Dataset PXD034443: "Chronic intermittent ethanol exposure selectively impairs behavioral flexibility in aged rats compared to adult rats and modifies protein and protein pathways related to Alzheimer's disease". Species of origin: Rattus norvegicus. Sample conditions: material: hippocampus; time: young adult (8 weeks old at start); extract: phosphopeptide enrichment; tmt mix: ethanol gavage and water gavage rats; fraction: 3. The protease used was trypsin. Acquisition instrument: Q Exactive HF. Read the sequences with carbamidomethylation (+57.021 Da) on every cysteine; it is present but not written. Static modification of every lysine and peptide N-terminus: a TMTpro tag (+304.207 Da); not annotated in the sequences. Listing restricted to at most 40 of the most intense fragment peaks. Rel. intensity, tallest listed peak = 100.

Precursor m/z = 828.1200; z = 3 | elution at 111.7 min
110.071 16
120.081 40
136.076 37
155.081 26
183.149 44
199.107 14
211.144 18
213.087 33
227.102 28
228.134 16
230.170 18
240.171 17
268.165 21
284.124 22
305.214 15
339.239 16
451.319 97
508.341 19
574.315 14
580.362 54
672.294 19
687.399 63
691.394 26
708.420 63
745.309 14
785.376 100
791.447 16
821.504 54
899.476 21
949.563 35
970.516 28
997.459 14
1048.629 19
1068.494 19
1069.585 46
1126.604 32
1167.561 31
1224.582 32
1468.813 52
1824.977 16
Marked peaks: 451.319 -> y1 +K, 580.362 -> y2 +E, 708.420 -> y3 +Q, 821.504 -> y4 +L, 949.563 -> y5 +Q, 1048.629 -> y6 +V, 672.294 -> b3 +S[+79.9663]AE, 785.376 -> b4 +L, 997.459 -> b6 +PD, 1068.494 -> b7 +A, 1167.561 -> b8 +V, 1224.582 -> b9 +G, 691.394 -> y3-NH3, 574.315 -> b3-H3PO4, 687.399 -> b4-H3PO4, 899.476 -> b6-H3PO4, 970.516 -> b7-H3PO4, 1069.585 -> b8-H3PO4, 1126.604 -> b9-H3PO4, 155.081 -> int GP, 183.149 -> int LP-CO, 211.144 -> int LP, 213.087 -> int PD, 228.134 -> int VQ, 268.165 -> int GPI, 284.124 -> int PDA, 305.214 -> cleaved tag
Best candidate: S[+79.9663]AELPDAVGPIVQLQEK [very high, 99%]
Matched intensity: 76%
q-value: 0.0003
Order taken from the database: S1-E3, P5-D6, P10-I11